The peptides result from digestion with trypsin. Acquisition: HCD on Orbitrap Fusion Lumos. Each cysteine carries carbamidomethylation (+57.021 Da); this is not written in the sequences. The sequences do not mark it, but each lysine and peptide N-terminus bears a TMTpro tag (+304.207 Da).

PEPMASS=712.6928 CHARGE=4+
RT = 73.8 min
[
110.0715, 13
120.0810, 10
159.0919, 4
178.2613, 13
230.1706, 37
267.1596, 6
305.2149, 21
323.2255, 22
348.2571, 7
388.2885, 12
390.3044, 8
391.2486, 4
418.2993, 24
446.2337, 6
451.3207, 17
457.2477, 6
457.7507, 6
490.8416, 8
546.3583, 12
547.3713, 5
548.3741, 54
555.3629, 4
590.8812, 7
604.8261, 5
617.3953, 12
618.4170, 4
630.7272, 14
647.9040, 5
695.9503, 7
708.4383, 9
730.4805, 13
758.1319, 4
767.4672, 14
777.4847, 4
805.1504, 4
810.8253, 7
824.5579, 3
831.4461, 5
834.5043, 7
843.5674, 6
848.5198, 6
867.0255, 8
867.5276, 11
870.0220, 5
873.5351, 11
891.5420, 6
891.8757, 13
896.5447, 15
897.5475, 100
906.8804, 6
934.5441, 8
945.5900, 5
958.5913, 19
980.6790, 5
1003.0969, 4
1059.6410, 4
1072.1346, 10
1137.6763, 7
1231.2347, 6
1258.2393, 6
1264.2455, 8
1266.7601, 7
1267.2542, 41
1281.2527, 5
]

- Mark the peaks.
  y1 +K = 451.3207, y2 +P = 548.3741, y3 +K = 980.6790, y3 2+ = 490.8416, y4 2+ +E = 555.3629, y5 2+ +A = 590.8812, y6 2+ +N = 647.9040, y8 2+ +KY = 945.5900, y8 3+ = 630.7272, y9 2+ +D = 1003.0969, y10 2+ +L = 1059.6410, y13 3+ +QAL = 810.8253, b1 +I = 418.2993, b2 +Q = 546.3583, b3 +A = 617.3953, b4 +L = 730.4805, b5 +L = 843.5674, b6 +D = 958.5913, b7 2+ +K = 695.9503, b8 2+ +Y = 777.4847, b9 2+ +N = 834.5043, b10 2+ +A = 870.0220, b11 2+ +E = 934.5441, b12 3+ +K = 767.4672, a1 = 390.3044, prec-NH3 4+ = 708.4383, intact tag = 305.2149

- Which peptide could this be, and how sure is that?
  IQALLDKYNAEKPK - almost certain, 99%

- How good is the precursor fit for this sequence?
  The error is +1.6 ppm, given a calculated m/z of 712.6917.

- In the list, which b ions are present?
  b1, b2, b3, b4, b5, b6, b7, b8, b9, b10, b11 and b12.

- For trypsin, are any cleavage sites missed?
  Missed cleavages: 1; C-terminal to K7.